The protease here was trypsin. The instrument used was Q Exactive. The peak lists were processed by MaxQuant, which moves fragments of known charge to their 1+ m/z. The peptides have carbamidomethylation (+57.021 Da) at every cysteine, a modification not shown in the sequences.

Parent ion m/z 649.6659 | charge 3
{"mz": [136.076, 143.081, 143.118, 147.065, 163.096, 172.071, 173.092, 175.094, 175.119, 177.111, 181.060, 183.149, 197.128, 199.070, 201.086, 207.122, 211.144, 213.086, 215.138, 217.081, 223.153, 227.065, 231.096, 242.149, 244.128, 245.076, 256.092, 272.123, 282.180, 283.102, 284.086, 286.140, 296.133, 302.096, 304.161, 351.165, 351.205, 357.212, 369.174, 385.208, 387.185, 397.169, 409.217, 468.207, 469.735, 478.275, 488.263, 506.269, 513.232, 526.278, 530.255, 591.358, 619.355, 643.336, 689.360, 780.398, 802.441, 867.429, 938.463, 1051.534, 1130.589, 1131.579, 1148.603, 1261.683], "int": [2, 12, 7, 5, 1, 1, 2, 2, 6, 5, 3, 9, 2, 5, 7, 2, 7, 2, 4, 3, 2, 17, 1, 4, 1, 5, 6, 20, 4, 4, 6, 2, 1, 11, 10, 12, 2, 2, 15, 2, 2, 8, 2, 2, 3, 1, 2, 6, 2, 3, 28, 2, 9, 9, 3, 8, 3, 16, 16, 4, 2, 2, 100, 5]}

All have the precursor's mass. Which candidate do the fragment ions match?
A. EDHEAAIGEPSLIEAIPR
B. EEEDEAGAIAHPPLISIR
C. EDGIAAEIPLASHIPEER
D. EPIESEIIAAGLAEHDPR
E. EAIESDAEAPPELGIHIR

C
Ion matches (b and y): 3 for A, 1 for B, 13 for C, 1 for D and 3 for E.

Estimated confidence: secure
Assigned peaks: {"int(AA)": 143.081, "int(AE-28)": 173.092, "y1": 175.119, "int(IP-28)": 183.149, "int(AE)": 201.086, "int(IP)": 211.144, "a2": 217.081, "b2-18": 227.065, "int(GIA)": 242.149, "b2": 245.076, "int(AAE)": 272.123, "int(PLA)": 282.180, "b3-18": 284.086, "int(DGI)": 286.140, "int(ASH)": 296.133, "b3": 302.096, "y2": 304.161, "int(IAAE)": 385.208, "b4-18": 397.169, "int(LASH)": 409.217, "b5-18": 468.207, "y8^2+": 469.735, "int(PLASH)": 506.269, "y4-17": 513.232, "y9^2+": 526.278, "y4": 530.255, "int(PLASHI)": 619.355, "y5": 643.336, "y6": 780.398, "y7": 867.429, "y8": 938.463, "y10-18": 1130.589, "y10-17": 1131.579, "y10": 1148.603, "y11": 1261.683}